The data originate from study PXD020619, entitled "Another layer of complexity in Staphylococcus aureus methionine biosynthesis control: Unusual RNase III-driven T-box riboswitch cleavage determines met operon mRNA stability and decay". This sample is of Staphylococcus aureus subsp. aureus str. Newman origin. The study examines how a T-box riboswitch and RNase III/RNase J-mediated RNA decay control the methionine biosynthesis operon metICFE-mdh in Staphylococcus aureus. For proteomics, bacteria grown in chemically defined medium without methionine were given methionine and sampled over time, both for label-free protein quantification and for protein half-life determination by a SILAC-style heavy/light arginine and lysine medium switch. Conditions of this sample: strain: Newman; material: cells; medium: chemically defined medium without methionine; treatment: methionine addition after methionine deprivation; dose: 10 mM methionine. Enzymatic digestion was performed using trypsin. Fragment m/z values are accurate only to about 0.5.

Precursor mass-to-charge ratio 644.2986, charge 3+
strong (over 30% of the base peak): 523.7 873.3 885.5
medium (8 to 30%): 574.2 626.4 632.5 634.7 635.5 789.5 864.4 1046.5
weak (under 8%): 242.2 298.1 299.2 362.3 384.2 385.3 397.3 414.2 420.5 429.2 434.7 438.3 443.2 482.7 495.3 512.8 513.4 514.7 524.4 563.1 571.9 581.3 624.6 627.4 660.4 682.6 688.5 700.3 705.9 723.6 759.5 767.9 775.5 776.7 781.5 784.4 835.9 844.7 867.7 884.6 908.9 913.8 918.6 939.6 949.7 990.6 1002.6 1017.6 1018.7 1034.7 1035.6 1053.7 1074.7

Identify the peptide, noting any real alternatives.
NAGK[+8.0142]FEETPC[+57.0215]EFVDGSK[+8.0142]
Estimated probability: 0.99
Alternative assignments: none

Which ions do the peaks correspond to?
y9^2: 523.7
b8: 885.5
y15^2: 873.3
y15-18^2: 864.4
y9: 1046.5
y7: 789.5
y10^2: 574.2
y6: 660.4
b7: 784.4
b8^2: 443.2
b13^2: 759.5
b10^2: 571.9
y5: 513.4
y4: 414.2
y2: 242.2
y3: 299.2

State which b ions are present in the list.
b7, b8, b10 and b13.

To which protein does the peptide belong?
Uncharacterized protein (CNH36_10560, A0AAP2JV11), residues 13 to 29.

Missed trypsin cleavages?
No site was missed.